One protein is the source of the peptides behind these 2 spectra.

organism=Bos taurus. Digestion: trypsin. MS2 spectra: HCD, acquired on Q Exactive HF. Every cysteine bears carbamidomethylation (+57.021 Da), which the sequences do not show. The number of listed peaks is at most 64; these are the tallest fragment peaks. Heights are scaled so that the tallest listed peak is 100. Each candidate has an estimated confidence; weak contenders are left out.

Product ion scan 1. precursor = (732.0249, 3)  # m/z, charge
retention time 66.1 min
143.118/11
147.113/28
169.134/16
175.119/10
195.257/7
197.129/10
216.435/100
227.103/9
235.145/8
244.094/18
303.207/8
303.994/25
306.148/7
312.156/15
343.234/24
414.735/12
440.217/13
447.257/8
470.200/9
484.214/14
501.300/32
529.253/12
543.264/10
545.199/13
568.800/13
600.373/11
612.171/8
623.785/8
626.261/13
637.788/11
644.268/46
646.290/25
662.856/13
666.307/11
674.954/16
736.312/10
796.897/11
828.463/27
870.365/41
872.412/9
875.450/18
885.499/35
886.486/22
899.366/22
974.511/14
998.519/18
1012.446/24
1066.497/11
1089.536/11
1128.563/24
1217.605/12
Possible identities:
  DQGPM(+15.99)VPEPVDQGPMVSAPVK - 99%
Matched peaks: 147.11 = y(1), 244.09 = b(2), 312.16 = int. PVD, 343.23 = y(3), 414.74 = y(8)++, 501.30 = y(5), 545.20 = b(5), 600.37 = y(6), 626.26 = b(6)-H2O, 644.27 = b(6), 662.86 = y(13)++, 666.31 = int. PEPVDQ, 828.46 = y(8), 870.37 = b(8), 885.50 = y(9), 1066.50 = b(10), 1128.56 = y(11)

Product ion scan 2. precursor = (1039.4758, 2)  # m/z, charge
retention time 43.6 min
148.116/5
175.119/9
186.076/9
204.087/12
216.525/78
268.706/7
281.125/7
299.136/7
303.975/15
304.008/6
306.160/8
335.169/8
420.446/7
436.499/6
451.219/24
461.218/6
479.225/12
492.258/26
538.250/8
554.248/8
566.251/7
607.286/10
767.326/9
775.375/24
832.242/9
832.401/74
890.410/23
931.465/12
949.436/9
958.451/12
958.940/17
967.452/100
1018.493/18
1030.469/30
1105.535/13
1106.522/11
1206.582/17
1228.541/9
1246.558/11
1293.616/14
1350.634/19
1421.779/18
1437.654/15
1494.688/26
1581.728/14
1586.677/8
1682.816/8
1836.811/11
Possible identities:
  SGPGPTSGSGSTSSVGPADSVMR - 99%
Matched peaks: 175.12 = y(1), 281.13 = b(4)-H2O, 299.14 = b(4), 306.16 = y(2), 479.23 = b(6)-H2O, 492.26 = y(4), 566.25 = b(7)-H2O, 607.29 = y(5), 767.33 = b(10)-H2O, 775.38 = y(7), 832.40 = y(8), 890.41 = y(19)++, 931.47 = y(9), 958.45 = y(21)-H2O++, 958.94 = y(21)-NH3++, 967.45 = y(21)++, 1018.49 = y(10), 1030.47 = precursor-H2O++, 1105.54 = y(11), 1206.58 = y(12), 1228.54 = b(15)-H2O, 1246.56 = b(15), 1293.62 = y(13), 1350.63 = y(14), 1437.65 = y(15), 1494.69 = y(16), 1581.73 = y(17), 1586.68 = b(19)

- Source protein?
  Microtubule associated protein 6 (MAP6, E1B919).

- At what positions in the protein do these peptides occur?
  SGPGPTSGSGSTSSVGPADSVMR (96-118), DQGPMVPEPVDQGPMVSAPVK (785-805).

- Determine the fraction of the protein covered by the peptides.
  The protein has 912 residues and they cover 44 of them (5%).